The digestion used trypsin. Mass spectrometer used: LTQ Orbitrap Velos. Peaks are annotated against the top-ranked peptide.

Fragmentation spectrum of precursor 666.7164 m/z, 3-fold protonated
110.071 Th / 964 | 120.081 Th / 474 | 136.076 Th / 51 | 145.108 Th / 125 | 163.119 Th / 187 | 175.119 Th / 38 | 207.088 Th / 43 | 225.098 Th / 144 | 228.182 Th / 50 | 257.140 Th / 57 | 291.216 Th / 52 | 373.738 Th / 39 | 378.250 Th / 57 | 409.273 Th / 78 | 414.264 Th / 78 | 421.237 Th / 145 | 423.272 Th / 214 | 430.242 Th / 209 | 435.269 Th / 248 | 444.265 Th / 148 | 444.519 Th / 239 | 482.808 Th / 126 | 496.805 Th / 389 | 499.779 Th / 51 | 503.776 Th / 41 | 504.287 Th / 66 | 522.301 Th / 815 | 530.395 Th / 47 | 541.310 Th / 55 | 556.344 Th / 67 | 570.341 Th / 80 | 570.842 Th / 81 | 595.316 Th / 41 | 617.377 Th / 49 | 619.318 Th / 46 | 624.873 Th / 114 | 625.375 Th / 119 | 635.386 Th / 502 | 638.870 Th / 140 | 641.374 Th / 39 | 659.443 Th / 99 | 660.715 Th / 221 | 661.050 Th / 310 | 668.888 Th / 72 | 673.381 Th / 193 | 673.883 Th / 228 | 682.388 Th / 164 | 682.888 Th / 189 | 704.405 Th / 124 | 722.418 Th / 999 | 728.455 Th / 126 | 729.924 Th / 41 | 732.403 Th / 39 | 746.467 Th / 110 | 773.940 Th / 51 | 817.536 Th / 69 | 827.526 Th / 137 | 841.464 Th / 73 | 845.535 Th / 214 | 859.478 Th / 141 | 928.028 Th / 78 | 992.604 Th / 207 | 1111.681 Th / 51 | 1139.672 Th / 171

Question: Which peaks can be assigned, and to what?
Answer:
y1	291.216
y2	378.250
y3	435.269
y4	522.301
y5	635.386
y6	722.418
y7	859.478
y7^2+	430.242
y8^2+	503.776
b2	530.395
b4	746.467
b4^2+	373.738
b5	845.535
b5^2+	423.272
b6	992.604
b6^2+	496.805
b7	1139.672
b7^2+	570.341
b8^2+	638.870
b9^2+	682.388
y4-H2O	504.287
y5-H2O	617.377
y6-H2O	704.405
y7-H2O	841.464
y7-H2O^2+	421.237
b4-H2O	728.455
b5-H2O	827.526
b5-H2O^2+	414.264
b9-H2O^2+	673.381
b10-H2O^2+	729.924
a5	817.536
a7	1111.681
parent-H2O^3+	660.715
parent-NH3^3+	661.050
internal HS-H2O	207.088
internal HS	225.098
immonium H	110.071
immonium F	120.081
cleaved tag	145.108
b7^2+ 13C	570.842
b9-H2O^2+ 13C	673.883
b9^2+ 13C	682.888

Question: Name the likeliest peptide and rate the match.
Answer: (itraq4)-K(itraq4)LESVFFHSLSGSK(itraq4) - near certain

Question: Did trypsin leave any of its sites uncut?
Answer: The number of missed sites is 1: after K1.

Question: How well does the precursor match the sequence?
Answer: The error is -1.9 ppm, given a calculated m/z of 666.7177.

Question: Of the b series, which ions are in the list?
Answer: b2, b4, b5, b6, b7, b8 and b9.

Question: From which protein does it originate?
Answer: Serum response factor-binding protein 1 (SRFBP1, Q8NEF9), residues 339 to 352.